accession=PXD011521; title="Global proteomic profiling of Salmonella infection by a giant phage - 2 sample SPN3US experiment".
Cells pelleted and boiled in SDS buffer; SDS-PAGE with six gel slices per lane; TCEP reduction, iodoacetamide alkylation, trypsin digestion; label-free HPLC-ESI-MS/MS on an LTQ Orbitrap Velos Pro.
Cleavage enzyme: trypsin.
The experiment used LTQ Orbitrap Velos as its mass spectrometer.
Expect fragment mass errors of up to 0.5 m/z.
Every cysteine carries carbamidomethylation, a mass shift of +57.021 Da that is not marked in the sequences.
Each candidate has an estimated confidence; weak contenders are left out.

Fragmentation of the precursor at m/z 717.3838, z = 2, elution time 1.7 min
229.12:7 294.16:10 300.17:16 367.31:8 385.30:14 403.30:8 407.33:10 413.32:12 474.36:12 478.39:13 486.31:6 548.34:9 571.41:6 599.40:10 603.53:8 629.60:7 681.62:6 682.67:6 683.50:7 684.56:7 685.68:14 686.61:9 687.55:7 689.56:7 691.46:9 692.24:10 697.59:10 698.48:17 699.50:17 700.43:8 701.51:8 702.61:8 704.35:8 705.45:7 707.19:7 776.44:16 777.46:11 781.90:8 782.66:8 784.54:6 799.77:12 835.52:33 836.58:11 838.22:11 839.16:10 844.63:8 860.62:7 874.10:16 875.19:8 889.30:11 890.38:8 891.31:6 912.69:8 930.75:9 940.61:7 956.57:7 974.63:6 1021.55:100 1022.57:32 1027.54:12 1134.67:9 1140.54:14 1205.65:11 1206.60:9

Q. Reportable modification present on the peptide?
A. No.

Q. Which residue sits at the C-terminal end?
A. Residue: lysine (K).

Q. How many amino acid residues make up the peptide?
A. The peptide is 12 residues long.

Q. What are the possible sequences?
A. IDAIWDELAIFK 99%

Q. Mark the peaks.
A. 294.16 (y2 +FK), 407.33 (y3 +I), 478.39 (y4 +A), 835.52 (y7 +DEL), 1021.55 (y8 +W), 1134.67 (y9 +I), 1205.65 (y10 +A), 603.53 (y10 2+), 229.12 (b2 +ID), 300.17 (b3 +A), 413.32 (b4 +I), 599.40 (b5 +W), 956.57 (b8 +DEL), 1027.54 (b9 +A), 1140.54 (b10 +I), 385.30 (a4), 571.41 (a5), 836.58 (y7 M+1), 1022.57 (y8 M+1), 1206.60 (y10 M+1)

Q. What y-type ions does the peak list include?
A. y2, y3, y4, y7, y8, y9 and y10.

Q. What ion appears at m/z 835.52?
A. Ion y7 is the peak at m/z 835.52: the last 7 residues (DELAIFK), charge 1+.

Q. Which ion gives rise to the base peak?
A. m/z 1021.55 corresponds to y8, i.e. the last 8 residues (WDELAIFK), charge 1+.